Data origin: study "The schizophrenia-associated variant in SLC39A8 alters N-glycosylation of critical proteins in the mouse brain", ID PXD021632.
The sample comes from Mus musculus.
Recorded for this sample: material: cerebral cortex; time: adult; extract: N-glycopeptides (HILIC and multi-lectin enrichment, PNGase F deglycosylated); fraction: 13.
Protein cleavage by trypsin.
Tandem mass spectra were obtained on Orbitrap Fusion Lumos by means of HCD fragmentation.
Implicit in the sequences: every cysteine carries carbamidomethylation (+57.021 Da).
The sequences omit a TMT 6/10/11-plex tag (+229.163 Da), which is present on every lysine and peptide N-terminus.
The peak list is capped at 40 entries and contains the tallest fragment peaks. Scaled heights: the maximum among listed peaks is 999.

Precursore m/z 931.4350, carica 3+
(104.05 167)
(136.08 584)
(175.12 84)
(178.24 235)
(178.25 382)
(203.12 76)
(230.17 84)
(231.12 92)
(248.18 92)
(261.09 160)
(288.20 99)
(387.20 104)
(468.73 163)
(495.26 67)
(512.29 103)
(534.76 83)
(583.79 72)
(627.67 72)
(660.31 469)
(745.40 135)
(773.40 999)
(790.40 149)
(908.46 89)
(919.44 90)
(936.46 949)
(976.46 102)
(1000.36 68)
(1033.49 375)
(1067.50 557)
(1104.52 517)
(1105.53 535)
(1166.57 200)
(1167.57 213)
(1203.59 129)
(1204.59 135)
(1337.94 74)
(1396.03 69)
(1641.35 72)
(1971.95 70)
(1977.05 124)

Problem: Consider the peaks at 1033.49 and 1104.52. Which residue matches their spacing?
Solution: Difference 71.03, in line with alanine (A) (residue mass 71.04).

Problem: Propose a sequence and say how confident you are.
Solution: DNSNLYMVMEYVAGGEMFSHLR (confidence 99%)

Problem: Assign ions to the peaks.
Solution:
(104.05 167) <imm M>
(136.08 584) <imm Y>
(175.12 84) <y1>
(178.24 235) <?>
(178.25 382) <?>
(203.12 76) <int(MV-CO)>
(230.17 84) <cleaved tag>
(231.12 92) <int(MV)>
(248.18 92) <?>
(261.09 160) <int(ME)>
(288.20 99) <y2>
(387.20 104) <?>
(468.73 163) <?>
(495.26 67) <y4-NH3>
(512.29 103) <y4>
(534.76 83) <?>
(583.79 72) <?>
(627.67 72) <?>
(660.31 469) <b4>
(745.40 135) <a5>
(773.40 999) <b5>
(790.40 149) <y6>
(908.46 89) <a6>
(919.44 90) <y7>
(936.46 949) <b6>
(976.46 102) <y8>
(1000.36 68) <?>
(1033.49 375) <y9>
(1067.50 557) <b7>
(1104.52 517) <y10>
(1105.53 535) <y10 isotope>
(1166.57 200) <b8>
(1167.57 213) <b8 isotope>
(1203.59 129) <y11>
(1204.59 135) <y11 isotope>
(1337.94 74) <?>
(1396.03 69) <?>
(1641.35 72) <?>
(1971.95 70) <?>
(1977.05 124) <?>

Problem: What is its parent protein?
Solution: cAMP-dependent protein kinase catalytic subunit alpha (Prkaca, P05132), residues 113 to 134.

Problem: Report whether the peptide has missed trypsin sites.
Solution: No.